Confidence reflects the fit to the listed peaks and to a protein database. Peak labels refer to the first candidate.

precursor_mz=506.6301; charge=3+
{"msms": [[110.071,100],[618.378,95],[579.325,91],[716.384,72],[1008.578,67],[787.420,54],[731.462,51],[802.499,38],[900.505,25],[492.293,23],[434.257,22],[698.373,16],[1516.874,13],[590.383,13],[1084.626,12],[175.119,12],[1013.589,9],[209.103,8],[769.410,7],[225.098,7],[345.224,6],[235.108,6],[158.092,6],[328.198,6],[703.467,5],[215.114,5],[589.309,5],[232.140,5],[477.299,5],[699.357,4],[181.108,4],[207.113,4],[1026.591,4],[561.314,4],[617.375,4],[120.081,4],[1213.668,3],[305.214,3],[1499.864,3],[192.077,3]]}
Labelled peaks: 175.119: y(1); 232.140: y(2); 345.224: y(3); 492.293: y(4); 579.325: y(5); 716.384: y(6); 787.420: y(7); 900.505: y(8); 1013.589: y(9); 1084.626: y(10); 434.257: b(1); 618.378: b(3); 731.462: b(4); 802.499: b(5); 1026.591: b(7); 158.092: y(1)-NH3; 215.114: y(2)-NH3; 328.198: y(3)-NH3; 561.314: y(5)-H2O; 698.373: y(6)-H2O; 699.357: y(6)-NH3; 769.410: y(7)-H2O; 1008.578: b(7)-H2O; 477.299: a(2); 590.383: a(3); 703.467: a(4); 181.108: int. AH-CO; 207.113: int. SF-CO; 209.103: int. AH; 225.098: int. HS; 235.108: int. SF; 110.071: immonium H; 120.081: immonium F; 305.214: tag ion
Candidates, best first:
1) [TMTpro]-EALLAHSFLGR - 99%
Mods: a TMTpro tag on the N-terminus
Chemical formula: C63[13C]7H113N17[15N]2O18
Calculated mass: 1516.8687 Da
Share of listed intensity explained: 96%
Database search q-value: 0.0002
Source protein: Transmembrane protein 143 (Tmem143, D3ZSD8)
Protein positions: 365-375
Organism: Rattus norvegicus

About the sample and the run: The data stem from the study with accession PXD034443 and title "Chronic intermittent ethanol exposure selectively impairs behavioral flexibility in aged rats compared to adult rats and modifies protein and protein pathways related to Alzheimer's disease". The sample was taken from Rattus norvegicus. The sample: material: hippocampus; time: aged (70 weeks old at start); tmt mix: ethanol gavage and water gavage rats; fraction: 12. enzyme=trypsin. Measurements were performed with Q Exactive HF as the instrument.